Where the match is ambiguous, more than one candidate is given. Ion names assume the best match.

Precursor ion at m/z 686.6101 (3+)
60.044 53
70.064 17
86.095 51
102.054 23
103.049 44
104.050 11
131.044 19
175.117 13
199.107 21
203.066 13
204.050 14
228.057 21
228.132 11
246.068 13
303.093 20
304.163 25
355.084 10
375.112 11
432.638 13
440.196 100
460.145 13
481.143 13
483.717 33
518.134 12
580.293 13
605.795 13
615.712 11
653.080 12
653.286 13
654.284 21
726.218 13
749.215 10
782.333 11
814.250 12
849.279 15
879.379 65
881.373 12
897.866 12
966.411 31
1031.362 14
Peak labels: 175.117 is y1; 304.163 is y2; 653.286 is y5; 782.333 is y6; 879.379 is y7; 440.196 is y7++; 966.411 is y8; 483.717 is y8++; 131.044 is b1; 246.068 is b2; 303.093 is b3; 749.215 is b7; 897.866 is y16-H2O++; 103.049 is a1; 60.044 is imm. S; 70.064 is imm. P; 86.095 is imm. L/I; 102.054 is imm. E
Suggested sequence: [Carbamyl]-SDGDDDTTELSPESFDER
Probability correct: 0.75
Other possibilities: none in contention
Measured neutral mass: 2056.808 Da

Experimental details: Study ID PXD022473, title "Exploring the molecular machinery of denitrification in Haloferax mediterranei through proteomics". Source organism: Haloferax mediterranei ATCC 33500. Recorded for this sample: strain: R-4 (ATCC 33500); material: membrane fraction (detergent micelles); genotype: wild type; treatment: anaerobic with 50 mM nitrate (denitrifying); time: 6 days anaerobic incubation; medium: 20% salt water with 0.5% yeast extract; extract: Triton X-100 solubilised membrane proteins; method: reversed-phase peptide LC, positive ESI QTOF, Auto MS/MS. The peptides result from digestion with trypsin. The peptide ions were fragmented by CID.